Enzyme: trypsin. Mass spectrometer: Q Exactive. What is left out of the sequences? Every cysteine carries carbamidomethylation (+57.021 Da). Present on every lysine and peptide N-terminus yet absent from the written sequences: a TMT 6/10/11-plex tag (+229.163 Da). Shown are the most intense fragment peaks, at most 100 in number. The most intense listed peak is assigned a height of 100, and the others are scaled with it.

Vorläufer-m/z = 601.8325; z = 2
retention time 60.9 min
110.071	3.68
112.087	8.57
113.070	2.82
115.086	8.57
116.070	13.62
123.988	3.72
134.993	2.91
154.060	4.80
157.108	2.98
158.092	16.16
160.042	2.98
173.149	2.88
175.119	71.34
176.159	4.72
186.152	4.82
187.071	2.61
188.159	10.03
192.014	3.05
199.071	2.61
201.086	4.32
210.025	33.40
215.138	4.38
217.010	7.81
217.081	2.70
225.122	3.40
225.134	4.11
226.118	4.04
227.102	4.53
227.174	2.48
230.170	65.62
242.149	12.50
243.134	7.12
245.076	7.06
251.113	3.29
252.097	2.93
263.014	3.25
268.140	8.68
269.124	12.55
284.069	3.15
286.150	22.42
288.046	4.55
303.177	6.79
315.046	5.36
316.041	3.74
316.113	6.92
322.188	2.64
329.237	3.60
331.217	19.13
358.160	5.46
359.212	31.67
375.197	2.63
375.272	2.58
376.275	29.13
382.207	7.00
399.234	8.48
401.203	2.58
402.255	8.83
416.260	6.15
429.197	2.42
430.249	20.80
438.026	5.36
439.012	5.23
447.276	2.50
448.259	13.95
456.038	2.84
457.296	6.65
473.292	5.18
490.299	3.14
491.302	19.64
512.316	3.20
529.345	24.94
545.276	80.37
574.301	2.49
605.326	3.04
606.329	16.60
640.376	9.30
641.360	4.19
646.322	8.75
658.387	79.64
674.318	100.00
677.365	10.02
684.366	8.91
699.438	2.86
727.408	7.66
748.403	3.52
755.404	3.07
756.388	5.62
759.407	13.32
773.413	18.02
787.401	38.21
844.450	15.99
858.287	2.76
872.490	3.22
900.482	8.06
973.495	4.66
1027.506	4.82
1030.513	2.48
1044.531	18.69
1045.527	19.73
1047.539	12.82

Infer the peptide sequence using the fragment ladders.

Precursor m/z 601.8325 at 2+ works out to 1201.650 Da neutral mass.

y ladder from the C-terminus, baseline water + proton = 19.018:
y1 175.119: +156.101 = R
y2 303.177: +128.058 = Q
y3 416.260: +113.083 = L/I
y4 529.345: +113.085 = L/I
y5 658.387: +129.042 = E
y6 773.413: +115.026 = maybe D
y7 844.450: +71.037 = A
Mass difference, last y ion to MH+: 358.21 = E with the terminal +229.16

b ladder as read from the N-terminus, with a proton (1.007) as the base:
b1 359.212: +358.205 = E with the terminal +229.16
b2 430.249: +71.037 = A
b3 545.276: +115.027 = maybe D
b4 674.318: +129.042 = E
b5 787.401: +113.083 = L/I
b6 900.482: +113.081 = L/I
What is left from the last b ion to MH+ less water: 284.17 = maybe Q + R; order not shown

Putting the steps together: EA<gap 115.027>ELLQR. This is not a full sequence. L stands for leucine or isoleucine, which have the same mass.

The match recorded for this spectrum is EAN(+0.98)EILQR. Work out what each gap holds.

N(+0.98) weighs 115.027, for the gap of 115.027.
The peptide's calculated mass is 1201.651 Da.

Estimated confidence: secure
Assigned peaks: 175.119 is y1; 303.177 is y2; 416.260 is y3; 529.345 is y4; 658.387 is y5; 773.413 is y6; 844.450 is y7; 359.212 is b1; 430.249 is b2; 545.276 is b3; 674.318 is b4; 787.401 is b5; 900.482 is b6; 157.108 is y1-H2O; 158.092 is y1-NH3; 286.150 is y2-NH3; 399.234 is y3-NH3; 512.316 is y4-NH3; 640.376 is y5-H2O; 641.360 is y5-NH3; 755.404 is y6-H2O; 756.388 is y6-NH3; 331.217 is a1; 402.255 is a2; 646.322 is a4; 759.407 is a5; 872.490 is a6; 187.071 is internal AN(+0.98); 215.138 is internal EI-CO; 217.081 is internal N(+0.98)E-CO; 225.122 is internal EI-H2O; 227.174 is internal IL; 242.149 is internal LQ; 243.134 is internal EI; 245.076 is internal N(+0.98)E; 316.113 is internal AN(+0.98)E; 358.160 is internal N(+0.98)EI; 429.197 is internal AN(+0.98)EI; 112.087 is R-NH3 immonium; 230.170 is tag ion